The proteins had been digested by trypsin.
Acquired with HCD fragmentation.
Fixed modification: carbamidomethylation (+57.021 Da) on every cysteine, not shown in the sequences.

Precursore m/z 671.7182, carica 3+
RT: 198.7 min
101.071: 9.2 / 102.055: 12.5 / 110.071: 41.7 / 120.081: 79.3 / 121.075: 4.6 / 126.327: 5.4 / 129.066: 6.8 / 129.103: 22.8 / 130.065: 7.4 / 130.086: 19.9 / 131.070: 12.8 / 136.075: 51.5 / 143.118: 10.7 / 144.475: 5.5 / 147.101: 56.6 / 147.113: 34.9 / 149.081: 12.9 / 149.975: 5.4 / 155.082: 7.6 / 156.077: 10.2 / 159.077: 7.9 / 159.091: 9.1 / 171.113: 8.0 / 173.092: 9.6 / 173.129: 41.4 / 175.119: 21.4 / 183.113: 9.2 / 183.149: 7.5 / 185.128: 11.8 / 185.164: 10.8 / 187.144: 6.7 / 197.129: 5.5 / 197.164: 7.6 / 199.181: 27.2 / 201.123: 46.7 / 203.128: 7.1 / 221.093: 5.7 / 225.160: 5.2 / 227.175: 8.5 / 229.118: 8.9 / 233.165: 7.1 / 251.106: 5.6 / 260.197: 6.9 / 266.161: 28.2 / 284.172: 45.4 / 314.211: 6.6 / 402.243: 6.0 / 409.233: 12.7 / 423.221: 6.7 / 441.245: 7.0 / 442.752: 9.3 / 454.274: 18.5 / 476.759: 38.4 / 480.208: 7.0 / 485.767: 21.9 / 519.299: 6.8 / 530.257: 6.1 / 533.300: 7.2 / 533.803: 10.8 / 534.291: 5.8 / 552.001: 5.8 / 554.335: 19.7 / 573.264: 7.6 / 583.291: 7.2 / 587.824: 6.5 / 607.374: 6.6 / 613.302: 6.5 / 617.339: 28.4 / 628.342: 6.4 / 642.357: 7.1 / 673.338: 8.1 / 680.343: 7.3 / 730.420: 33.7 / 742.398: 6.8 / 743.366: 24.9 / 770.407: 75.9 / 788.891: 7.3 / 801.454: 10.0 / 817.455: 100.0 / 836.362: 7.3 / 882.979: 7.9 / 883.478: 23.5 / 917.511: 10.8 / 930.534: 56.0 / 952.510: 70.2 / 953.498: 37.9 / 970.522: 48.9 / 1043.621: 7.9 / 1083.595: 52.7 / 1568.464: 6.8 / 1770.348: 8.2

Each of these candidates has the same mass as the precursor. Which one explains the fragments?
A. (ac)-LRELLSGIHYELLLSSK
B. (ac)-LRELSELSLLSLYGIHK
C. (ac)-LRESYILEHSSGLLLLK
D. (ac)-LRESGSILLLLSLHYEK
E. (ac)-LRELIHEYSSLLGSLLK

(ac)-LRELSELSLLSLYGIHK, listed as B. In terms of matched b and y ions, the counts are 4 for A, 17 for B, 5 for C, 2 for D and 6 for E.

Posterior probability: 99%
Peak identities: 102.055 -> Imm-E | 110.071 -> Imm-H | 129.103 -> y1-H2O | 130.086 -> y1-NH3 | 136.075 -> Imm-Y | 143.118 -> int GI-CO | 147.113 -> y1 | 171.113 -> int GI | 173.129 -> int LS-CO | 183.113 -> int LS-H2O | 199.181 -> int LL-CO | 201.123 -> int LS | 221.093 -> int YG | 227.175 -> int LL | 266.161 -> y2-H2O | 284.172 -> y2 | 409.233 -> y7²⁺ | 441.245 -> b3 | 454.274 -> y4 | 476.759 -> b8-H2O²⁺ | 485.767 -> b8²⁺ | 533.300 -> b9-H2O²⁺ | 533.803 -> b9-NH3²⁺ | 554.335 -> b4 | 617.339 -> y5 | 642.357 -> b11²⁺ | 730.420 -> y6 | 770.407 -> b6 | 817.455 -> y7 | 883.478 -> b7 | 930.534 -> y8 | 952.510 -> b8-H2O | 953.498 -> b8-NH3 | 970.522 -> b8 | 1043.621 -> y9 | 1083.595 -> b9